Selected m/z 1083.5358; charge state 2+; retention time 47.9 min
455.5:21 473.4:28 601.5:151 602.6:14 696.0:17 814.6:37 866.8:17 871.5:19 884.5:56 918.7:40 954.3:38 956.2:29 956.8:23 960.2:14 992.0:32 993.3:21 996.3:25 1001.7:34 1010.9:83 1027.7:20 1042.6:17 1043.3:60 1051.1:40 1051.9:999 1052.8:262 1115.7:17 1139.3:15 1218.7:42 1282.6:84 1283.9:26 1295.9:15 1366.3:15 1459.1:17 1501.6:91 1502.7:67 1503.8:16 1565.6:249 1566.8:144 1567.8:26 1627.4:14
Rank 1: SPM[Oxidation]AGTFYRSPAPGEPPFIK (90%)
Mods: oxidation on M3
Monoisotopic mass: 2165.0616 Da
Precursor mass error: -2.1 ppm
Explained intensity: 27%
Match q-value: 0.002
Order not shown by the fragments: S1-R9, S10-A12, P13-E15, P16-I19
Assigned peaks: y5 at 601.5, y5+i at 602.6, y8 at 884.5, b19²⁺ at 1010.9, b9 at 1027.7, b12 at 1282.6, b15 at 1565.6, b15+i at 1566.8

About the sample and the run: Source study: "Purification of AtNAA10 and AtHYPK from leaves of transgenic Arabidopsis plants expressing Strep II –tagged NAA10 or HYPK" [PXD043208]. Sample organism: Arabidopsis thaliana. Enzymatic digestion was performed using trypsin. Spectra were recorded on Q Exactive HF using CID fragmentation. Fragment masses are of low resolution, good to about 0.5 m/z.